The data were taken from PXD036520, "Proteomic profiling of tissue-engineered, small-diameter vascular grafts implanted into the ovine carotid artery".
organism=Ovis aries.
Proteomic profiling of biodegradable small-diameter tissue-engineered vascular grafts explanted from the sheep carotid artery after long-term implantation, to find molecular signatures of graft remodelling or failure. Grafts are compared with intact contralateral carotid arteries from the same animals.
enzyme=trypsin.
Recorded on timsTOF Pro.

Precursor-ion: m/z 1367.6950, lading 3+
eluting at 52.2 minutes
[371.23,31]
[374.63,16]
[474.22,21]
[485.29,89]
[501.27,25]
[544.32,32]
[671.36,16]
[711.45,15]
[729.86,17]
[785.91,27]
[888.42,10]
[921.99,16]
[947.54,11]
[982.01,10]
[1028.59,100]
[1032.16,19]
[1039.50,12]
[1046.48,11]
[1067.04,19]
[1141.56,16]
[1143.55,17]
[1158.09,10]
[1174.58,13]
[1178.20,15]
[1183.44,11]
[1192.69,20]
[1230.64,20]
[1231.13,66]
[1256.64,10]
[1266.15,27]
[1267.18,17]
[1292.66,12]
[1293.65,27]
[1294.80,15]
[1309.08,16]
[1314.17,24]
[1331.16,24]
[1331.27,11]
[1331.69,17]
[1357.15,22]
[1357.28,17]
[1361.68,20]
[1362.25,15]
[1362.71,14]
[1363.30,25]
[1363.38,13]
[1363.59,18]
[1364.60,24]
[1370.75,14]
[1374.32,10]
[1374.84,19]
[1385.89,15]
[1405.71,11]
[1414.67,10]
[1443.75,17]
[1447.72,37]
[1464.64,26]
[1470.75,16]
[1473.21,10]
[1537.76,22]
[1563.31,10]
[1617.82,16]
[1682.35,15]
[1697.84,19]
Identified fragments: {"485.29": "y4", "711.45": "y6", "785.91": "y13^2+", "1028.59": "y9", "1256.64": "y22^2+", "1361.68": "precursor-H2O^3+", "1405.71": "y25^2+"}
Proposed sequence: VVLGGPGSYFWQGQILSATQEQIAESYYPGYLINPVR
Confidence: 60%
Observed mass: 4100.063 Da